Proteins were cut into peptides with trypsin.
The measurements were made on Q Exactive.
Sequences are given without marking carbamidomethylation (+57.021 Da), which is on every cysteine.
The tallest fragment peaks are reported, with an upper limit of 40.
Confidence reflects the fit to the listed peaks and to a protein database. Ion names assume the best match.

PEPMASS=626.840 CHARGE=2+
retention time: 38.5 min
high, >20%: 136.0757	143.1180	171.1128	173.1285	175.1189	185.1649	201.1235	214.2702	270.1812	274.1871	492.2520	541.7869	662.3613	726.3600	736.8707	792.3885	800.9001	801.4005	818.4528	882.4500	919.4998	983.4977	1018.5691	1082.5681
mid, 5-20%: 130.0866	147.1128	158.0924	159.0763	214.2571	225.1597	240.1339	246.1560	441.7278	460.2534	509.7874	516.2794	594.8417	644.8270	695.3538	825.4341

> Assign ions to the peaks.
y1-NH3 130.0866, a2 143.1180, y1 147.1128, internal TG 159.0763, b2 171.1128, internal VT-CO 173.1285, internal VT 201.1235, b3 270.1812, y7++ 441.7278, y8-CH4SO++ 460.2534, y8++ 492.2520, y9-CH4SO++ 509.7874, y9++ 541.7869, parent-CH4SO++ 594.8417, y5-CH4SO 662.3613, y5 726.3600, y7-CH4SO 818.4528, y6 825.4341, y7 882.4500, y8-CH4SO 919.4998, y8 983.4977, y9-CH4SO 1018.5691, y9 1082.5681

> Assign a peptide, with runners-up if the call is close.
{"AVVTGVEM(ox)FRK": 0.99}

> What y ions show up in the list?
y1, y5, y6, y7, y8 and y9.

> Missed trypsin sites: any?
Yes, 1: after R10.